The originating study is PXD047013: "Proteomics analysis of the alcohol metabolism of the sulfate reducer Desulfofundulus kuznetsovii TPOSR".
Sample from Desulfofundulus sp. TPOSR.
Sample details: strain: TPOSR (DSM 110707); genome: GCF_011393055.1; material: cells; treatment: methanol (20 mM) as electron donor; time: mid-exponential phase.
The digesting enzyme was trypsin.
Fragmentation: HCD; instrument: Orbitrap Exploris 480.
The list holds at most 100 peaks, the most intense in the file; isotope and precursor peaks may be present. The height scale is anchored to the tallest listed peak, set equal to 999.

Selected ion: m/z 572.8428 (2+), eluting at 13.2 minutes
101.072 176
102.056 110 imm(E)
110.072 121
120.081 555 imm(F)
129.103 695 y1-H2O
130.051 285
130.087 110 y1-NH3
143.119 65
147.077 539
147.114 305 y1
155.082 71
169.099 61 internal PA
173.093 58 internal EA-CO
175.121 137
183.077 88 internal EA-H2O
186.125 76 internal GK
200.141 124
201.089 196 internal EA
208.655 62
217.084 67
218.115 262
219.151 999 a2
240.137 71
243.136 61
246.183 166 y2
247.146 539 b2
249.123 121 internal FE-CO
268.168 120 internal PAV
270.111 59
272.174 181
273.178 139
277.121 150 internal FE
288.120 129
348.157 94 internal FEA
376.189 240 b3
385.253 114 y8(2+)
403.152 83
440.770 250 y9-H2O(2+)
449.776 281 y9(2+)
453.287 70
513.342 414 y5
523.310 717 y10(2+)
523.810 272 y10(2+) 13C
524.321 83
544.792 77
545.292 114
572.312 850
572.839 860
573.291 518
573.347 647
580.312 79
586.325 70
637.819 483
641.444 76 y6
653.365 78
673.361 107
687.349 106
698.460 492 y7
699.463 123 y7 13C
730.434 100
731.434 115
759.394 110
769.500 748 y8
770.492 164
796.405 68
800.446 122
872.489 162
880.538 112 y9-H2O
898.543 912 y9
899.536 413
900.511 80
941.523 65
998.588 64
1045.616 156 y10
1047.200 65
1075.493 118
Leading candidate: VFEAGKPAVVK
Match probability: 0.99
Modified residues: none; Error: +5.1 ppm; Precursor neutral mass: 1143.671 Da